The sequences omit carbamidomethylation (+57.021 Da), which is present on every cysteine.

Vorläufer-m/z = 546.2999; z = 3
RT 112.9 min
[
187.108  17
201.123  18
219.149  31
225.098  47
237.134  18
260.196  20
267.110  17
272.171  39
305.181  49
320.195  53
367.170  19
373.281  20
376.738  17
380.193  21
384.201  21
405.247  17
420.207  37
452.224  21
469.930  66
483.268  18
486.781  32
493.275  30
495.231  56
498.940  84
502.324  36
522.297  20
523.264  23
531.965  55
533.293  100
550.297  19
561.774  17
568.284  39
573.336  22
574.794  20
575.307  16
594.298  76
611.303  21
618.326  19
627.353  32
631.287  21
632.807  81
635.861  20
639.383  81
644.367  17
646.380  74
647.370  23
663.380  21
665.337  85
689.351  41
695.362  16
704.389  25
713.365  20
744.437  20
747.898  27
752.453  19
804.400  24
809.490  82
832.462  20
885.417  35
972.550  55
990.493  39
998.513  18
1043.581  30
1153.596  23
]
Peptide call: [+43.0058]-VSHQVAYGLHELLK (prob. 99%)
Mods: carbamylation on the N-terminus | Molecular formula: C74H117N21O21 | Calculated monoisotopic mass: 1635.8733 Da | Bond coverage: 12 of 13 | Protein's organism: Homo sapiens | Residues whose order the peaks leave open: L13-K14
Peak identities: 225.098 [internal SH]; 260.196 [y_2]; 267.110 [internal HE]; 320.195 [y_5^2]; 367.170 [b_3]; 373.281 [y_3]; 376.738 [y_6^2]; 380.193 [internal LHE]; 405.247 [y_7^2]; 452.224 [internal SHQV]; 469.930 [y_12^3]; 486.781 [y_8^2]; 493.275 [internal LHEL]; 495.231 [b_4]; 498.940 [y_13^3]; 502.324 [y_4]; 522.297 [y_9^2]; 568.284 [b_10^2]; 594.298 [b_5]; 627.353 [y_11-NH3^2]; 632.807 [b_11^2]; 635.861 [y_11^2]; 639.383 [y_5]; 665.337 [b_6]; 689.351 [b_12^2]; 704.389 [y_12^2]; 747.898 [y_13^2]; 809.490 [y_7]; 885.417 [b_8]; 972.550 [y_8]; 998.513 [b_9]; 1043.581 [y_9]

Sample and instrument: The sample was prepared from Homo sapiens. The sample: run type: fraction series; material: cell lysate tryptic digest; method: 2D SCX-RP UHPLC-MS/MS, long gradients; fraction: SCX 100 mM salt step. enzyme=trypsin. Fragmentation mode: HCD.